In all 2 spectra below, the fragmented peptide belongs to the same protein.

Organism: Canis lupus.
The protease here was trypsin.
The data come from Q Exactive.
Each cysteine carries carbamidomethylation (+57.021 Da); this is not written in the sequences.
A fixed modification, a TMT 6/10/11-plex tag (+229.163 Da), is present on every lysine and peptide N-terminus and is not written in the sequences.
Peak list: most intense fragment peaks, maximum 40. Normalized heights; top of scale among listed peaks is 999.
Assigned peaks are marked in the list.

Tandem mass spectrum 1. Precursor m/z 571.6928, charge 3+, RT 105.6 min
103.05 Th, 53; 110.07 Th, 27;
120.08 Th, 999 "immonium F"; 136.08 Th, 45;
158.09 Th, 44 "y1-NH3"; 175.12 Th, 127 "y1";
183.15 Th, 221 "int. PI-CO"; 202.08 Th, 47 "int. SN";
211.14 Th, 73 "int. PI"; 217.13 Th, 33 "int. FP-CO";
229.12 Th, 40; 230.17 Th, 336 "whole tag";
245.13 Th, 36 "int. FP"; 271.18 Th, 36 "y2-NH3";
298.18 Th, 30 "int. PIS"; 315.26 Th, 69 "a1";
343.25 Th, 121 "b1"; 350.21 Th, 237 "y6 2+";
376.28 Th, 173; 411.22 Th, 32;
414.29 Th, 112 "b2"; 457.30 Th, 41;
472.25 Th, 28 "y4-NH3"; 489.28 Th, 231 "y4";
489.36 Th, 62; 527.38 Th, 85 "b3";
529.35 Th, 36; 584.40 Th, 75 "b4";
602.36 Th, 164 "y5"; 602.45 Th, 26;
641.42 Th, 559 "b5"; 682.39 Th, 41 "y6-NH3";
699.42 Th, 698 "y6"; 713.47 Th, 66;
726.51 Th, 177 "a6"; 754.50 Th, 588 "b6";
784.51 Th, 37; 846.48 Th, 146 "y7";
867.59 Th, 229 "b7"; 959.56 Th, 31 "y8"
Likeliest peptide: IALGGLLFPISNLR
Estimated probability: 99%

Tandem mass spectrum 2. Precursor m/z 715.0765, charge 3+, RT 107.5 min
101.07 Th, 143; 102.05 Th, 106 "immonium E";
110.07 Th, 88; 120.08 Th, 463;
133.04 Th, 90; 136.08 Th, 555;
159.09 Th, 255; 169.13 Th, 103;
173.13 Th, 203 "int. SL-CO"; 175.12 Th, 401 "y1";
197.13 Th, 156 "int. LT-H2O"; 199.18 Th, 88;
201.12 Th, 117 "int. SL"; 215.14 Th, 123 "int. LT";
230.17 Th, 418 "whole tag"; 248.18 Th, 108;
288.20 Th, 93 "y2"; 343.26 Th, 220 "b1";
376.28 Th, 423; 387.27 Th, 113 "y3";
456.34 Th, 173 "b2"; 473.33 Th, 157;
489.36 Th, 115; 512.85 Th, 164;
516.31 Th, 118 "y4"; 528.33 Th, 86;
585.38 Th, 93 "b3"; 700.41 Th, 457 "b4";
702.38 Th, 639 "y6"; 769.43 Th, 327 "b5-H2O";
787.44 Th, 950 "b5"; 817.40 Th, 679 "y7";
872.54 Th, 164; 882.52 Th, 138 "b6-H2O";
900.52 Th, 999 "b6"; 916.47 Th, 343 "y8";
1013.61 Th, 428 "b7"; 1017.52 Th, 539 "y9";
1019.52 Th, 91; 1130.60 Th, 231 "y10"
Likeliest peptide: ILEDSLLLTVDGEEVLR
Estimated probability: 99%

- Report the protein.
  Sex hormone-binding globulin (SHBG, A0A8C0Q7C5).

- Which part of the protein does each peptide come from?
  ILEDSLLLTVDGEEVLR (137-153), IALGGLLFPISNLR (172-185).

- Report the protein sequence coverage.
  The protein has 405 residues and they cover 31 of them (8%).